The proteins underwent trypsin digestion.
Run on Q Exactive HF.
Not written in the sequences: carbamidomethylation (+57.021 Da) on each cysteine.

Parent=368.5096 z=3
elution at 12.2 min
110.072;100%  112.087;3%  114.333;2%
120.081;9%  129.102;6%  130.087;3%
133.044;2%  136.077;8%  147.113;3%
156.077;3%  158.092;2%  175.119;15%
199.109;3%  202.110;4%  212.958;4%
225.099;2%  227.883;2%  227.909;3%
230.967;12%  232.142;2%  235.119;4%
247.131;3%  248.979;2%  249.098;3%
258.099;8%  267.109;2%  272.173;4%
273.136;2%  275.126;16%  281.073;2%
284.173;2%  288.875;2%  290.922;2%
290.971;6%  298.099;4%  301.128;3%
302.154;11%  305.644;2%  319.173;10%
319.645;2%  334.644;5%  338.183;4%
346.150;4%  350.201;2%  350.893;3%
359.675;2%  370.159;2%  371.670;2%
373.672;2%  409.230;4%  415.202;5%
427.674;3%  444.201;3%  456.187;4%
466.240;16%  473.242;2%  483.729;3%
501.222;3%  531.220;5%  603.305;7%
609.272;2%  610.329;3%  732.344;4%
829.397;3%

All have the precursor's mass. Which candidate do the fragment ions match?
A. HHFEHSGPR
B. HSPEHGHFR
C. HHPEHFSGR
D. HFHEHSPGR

C, that is, HHPEHFSGR.

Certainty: 0.99
Explained peaks: 110.072 imm H; 112.087 imm R-NH3; 120.081 imm F; 158.092 y1-NH3; 175.119 y1; 232.142 y2; 235.119 internal HP; 247.131 a2; 249.098 internal EH-H2O; 267.109 internal EH; 275.126 b2; 302.154 y5 2+; 319.173 y3; 319.645 b5 2+; 415.202 y7 2+; 466.240 y4; 483.729 y8 2+; 501.222 b4; 603.305 y5; 732.344 y6; 829.397 y7